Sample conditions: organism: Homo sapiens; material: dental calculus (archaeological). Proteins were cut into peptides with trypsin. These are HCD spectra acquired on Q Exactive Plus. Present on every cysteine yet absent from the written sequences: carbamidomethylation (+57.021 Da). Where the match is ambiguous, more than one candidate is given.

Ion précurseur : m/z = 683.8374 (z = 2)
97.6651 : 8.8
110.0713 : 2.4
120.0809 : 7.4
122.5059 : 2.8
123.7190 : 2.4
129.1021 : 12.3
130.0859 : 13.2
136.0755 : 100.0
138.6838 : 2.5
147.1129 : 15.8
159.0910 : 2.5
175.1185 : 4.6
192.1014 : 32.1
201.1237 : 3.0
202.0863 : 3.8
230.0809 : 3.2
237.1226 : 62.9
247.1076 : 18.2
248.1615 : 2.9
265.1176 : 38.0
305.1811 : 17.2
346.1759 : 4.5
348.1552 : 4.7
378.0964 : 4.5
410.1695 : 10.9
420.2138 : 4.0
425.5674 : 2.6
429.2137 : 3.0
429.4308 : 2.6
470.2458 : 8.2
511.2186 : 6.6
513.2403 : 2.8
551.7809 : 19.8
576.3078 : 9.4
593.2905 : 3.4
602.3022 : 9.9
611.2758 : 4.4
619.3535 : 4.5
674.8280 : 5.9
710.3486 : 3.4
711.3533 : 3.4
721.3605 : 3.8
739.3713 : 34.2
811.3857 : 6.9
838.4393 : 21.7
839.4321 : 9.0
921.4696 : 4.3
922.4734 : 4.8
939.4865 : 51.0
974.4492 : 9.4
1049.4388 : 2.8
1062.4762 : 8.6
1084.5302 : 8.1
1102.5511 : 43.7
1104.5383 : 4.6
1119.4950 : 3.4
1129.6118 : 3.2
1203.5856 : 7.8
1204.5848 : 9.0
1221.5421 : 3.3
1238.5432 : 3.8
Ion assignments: 147.11 y1, 248.16 y2, 305.18 y3, 420.21 y4, 576.31 y5, 739.37 y6, 838.44 y7, 939.49 y8, 470.25 y8++, 1102.55 y9, 551.78 y9++, 1203.59 y10, 602.30 y10++, 265.12 b2, 1062.48 b8, 1119.50 b9, 129.10 y1-H2O, 130.09 y1-NH3, 721.36 y6-H2O, 921.47 y8-H2O, 1084.53 y9-H2O, 593.29 y10-H2O++, 247.11 b2-H2O, 410.17 b3-H2O, 511.22 b4-H2O, 237.12 a2, 674.83 p-H2O++, 201.12 int(TV), 136.08 immonium Y, 922.47 y8-H2O 13C, 1204.58 y10 13C
Candidates, best first: {"YTYTVYRDGTK": 0.99}
Mods: none
Chemical formula: C62H91N15O20
Theoretical neutral mass: 1365.6565 Da
Precursor mass error: +2.8 ppm
Share of listed intensity explained: 78%
Backbone bonds with an ion: 10 of 10
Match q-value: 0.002